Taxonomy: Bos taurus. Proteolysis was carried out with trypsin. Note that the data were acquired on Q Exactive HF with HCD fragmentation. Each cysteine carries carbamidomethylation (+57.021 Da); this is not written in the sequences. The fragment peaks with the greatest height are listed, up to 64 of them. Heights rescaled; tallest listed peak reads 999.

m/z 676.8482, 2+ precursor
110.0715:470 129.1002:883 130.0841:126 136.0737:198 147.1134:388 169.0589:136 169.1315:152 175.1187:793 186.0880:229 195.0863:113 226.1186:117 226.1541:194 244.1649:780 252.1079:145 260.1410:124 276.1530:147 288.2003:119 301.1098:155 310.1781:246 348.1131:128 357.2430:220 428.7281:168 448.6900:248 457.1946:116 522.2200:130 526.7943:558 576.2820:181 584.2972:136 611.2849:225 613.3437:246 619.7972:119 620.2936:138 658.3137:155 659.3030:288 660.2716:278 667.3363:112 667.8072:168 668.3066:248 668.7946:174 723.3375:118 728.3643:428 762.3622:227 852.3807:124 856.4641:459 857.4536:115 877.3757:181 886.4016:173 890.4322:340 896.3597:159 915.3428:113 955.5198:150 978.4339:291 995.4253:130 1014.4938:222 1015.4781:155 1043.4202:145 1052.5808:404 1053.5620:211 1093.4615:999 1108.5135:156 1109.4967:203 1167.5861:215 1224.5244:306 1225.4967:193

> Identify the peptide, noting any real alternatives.
GQDPVKDQNPVR
Confidence: near certain, 99%

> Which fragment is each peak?
175.1187 (y1) | 526.7943 (y9^2) | 856.4641 (y7) | 728.3643 (y6) | 1052.5808 (y9) | 613.3437 (y5) | 186.0880 (b2) | 428.7281 (y7^2) | 301.1098 (b3) | 955.5198 (y8) | 169.0589 (b2-NH3) | 723.3375 (b7-NH3)

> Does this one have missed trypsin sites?
No cut occurred after K6, so the count is 1.

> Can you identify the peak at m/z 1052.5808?
The ion observed at m/z 1052.5808 is y9. It represents the last 9 residues (PVKDQNPVR), charge 1+.